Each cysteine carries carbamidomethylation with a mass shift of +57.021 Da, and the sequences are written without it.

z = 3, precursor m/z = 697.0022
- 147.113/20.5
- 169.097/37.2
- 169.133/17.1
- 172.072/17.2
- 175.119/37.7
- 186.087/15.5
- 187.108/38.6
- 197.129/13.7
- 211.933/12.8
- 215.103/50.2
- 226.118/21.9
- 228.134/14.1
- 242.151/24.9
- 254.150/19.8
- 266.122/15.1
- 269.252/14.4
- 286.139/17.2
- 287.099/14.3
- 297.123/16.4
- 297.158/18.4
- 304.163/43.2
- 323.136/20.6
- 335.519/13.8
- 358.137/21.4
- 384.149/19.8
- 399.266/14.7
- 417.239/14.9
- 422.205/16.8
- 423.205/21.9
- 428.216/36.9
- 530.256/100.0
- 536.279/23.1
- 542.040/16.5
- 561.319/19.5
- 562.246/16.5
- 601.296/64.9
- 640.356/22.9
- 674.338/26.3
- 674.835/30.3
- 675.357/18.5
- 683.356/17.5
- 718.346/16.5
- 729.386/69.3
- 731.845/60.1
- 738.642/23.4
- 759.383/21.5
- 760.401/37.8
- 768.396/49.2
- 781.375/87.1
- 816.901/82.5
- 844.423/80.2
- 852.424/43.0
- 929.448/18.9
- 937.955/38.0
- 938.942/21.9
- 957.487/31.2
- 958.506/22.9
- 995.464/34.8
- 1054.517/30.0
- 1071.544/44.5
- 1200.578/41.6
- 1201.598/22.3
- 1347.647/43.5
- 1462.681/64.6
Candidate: VDGNAAVDFENIDKAPEER (prob. 0.99)
Precursor error: +4.2 ppm
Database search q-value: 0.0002
From protein: Elongation factor Tu (tuf, B0MHF0)
Neutral mass: 2087.985 Da
Stretches of unproven order: G3-N4, P16-E17
Peak labels: 169.097: int AP | 172.072: int GN | 175.119: y1 | 186.087: int NA | 187.108: a2 | 215.103: b2 | 228.134: int NI | 242.151: int AAV | 286.139: int AVD | 287.099: int DGN | 304.163: y2 | 358.137: int DGNA | 530.256: y4 | 536.279: y9²⁺ | 601.296: y5 | 674.338: y11²⁺ | 674.835: y11²⁺ 13C | 729.386: y6 | 731.845: y12²⁺ | 781.375: y13²⁺ | 816.901: y14²⁺ | 844.423: y7 | 852.424: y15²⁺ | 929.448: y17-NH3²⁺ | 937.955: y17²⁺ | 957.487: y8 | 995.464: y18²⁺ | 1054.517: y9-NH3 | 1071.544: y9 | 1200.578: y10 | 1347.647: y11 | 1462.681: y12

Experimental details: The study's record names Anaerostipes caccae and Pseudoramibacter alactolyticus. Digest: trypsin. Spectra were acquired by HCD fragmentation; the instrument was Q Exactive.